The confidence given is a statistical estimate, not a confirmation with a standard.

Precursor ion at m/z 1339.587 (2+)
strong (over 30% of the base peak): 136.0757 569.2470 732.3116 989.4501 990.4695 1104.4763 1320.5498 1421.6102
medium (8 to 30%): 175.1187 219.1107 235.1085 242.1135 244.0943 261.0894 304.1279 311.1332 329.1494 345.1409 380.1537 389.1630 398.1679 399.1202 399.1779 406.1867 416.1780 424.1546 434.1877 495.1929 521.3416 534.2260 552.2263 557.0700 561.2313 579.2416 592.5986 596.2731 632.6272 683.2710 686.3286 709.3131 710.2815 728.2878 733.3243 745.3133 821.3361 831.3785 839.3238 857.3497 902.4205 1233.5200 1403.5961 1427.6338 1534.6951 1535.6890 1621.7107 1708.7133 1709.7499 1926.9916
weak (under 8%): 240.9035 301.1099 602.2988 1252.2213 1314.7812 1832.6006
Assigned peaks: 175.1187: y1 +R, 406.1867: y3 +C(+57.02)A, 569.2470: y4 +Y, 732.3116: y5 +Y, 831.3785: y6 +V, 902.4205: y7 +A, 989.4501: y8 +S, 1104.4763: y9 +D, 1233.5200: y10 +E, 1320.5498: y11 +S, 1421.6102: y12 +T, 1534.6951: y13 +L, 1621.7107: y14 +S, 434.1877: b5, 728.2878: b7 +YM, 389.1630: y3-NH3, 552.2263: y4-NH3, 1403.5961: y12-H2O, 244.0943: b3-H2O, 345.1409: b4-H2O, 416.1780: b5-H2O, 579.2416: b6-H2O, 710.2815: b7-H2O, 839.3238: b8-NH3, 1427.6338: b14-NH3, 235.1085: internal AY, 136.0757: immonium Y, 1535.6890: y13 iso1
Putative IDs:
#1 SSSTAYMQLSSLTSEDSAVYYC(+57.02)AR selected as M+1 0.90
Elemental formula: C112H173N29O43S2

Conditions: The origin of the sample is Homo sapiens. Enzyme used for proteolysis: trypsin. Setup: Q Exactive, HCD.